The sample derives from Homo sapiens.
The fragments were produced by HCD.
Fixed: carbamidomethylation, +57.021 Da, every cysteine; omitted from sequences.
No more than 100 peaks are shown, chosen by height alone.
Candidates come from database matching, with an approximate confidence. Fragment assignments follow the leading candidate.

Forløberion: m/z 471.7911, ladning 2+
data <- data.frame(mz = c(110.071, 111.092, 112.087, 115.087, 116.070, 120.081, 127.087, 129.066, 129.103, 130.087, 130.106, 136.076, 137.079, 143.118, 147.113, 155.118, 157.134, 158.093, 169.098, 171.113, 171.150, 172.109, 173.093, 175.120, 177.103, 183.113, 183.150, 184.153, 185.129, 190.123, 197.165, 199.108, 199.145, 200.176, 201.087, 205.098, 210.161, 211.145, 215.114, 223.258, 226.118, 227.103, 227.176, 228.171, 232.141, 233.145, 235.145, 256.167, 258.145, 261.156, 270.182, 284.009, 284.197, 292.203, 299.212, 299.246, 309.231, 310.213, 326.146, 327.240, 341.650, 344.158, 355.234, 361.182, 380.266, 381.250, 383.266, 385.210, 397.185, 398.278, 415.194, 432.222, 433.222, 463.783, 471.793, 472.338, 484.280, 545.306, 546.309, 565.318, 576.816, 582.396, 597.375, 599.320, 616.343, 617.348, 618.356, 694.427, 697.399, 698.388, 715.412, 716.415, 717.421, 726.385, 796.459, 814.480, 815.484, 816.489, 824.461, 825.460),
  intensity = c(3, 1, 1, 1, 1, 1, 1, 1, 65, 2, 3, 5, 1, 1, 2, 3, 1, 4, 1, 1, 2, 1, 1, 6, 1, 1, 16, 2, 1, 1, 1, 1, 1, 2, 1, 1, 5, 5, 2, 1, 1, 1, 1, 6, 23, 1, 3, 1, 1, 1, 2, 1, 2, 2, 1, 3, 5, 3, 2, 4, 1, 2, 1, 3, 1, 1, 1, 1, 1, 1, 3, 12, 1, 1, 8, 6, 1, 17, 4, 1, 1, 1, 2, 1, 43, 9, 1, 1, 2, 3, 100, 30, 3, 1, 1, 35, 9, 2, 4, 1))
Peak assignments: 175.120 -> y1 +R; 232.141 -> y2 +G; 361.182 -> y3 +E; 432.222 -> y4 +A; 545.306 -> y5 +L; 616.343 -> y6 +A; 715.412 -> y7 +V; 814.480 -> y8 +V; 228.171 -> b2 +KV; 327.240 -> b3 +V; 398.278 -> b4 +A; 582.396 -> b6 +LA; 158.093 -> y1-NH3; 215.114 -> y2-NH3; 344.158 -> y3-NH3; 415.194 -> y4-NH3; 599.320 -> y6-NH3; 697.399 -> y7-H2O; 698.388 -> y7-NH3; 210.161 -> b2-H2O; 211.145 -> b2-NH3; 309.231 -> b3-H2O; 310.213 -> b3-NH3; 380.266 -> b4-H2O; 381.250 -> b4-NH3; 200.176 -> a2; 299.246 -> a3; 471.793 -> p^2; 143.118 -> internal-VA-CO; 157.134 -> internal-AL-CO; 171.113 -> internal-VA; 171.150 -> internal-VV-CO; 173.093 -> internal-AE-CO; 185.129 -> internal-AL; 199.145 -> internal-VV; 201.087 -> internal-AE; 256.167 -> internal-ALA; 270.182 -> internal-VVA; 284.197 -> internal-VAL; 355.234 -> internal-VALA; 383.266 -> internal-VVAL; 385.210 -> internal-ALAE; 112.087 -> immonium R-NH3; 233.145 -> y2 iso1; 433.222 -> y4 iso1; 546.309 -> y5 iso1; 617.348 -> y6 iso1; 618.356 -> y6 iso2; 716.415 -> y7 iso1; 717.421 -> y7 iso2; 815.484 -> y8 iso1; 816.489 -> y8 iso2
Peptide call: KVVALAEGR
Probability: 0.99
Precursor mass error: +1.9 ppm | Backbone bonds with an ion: 8 of 8 | Protein's organism: Homo sapiens | Precursor neutral mass: 941.568 Da | Residues the ladder does not order: none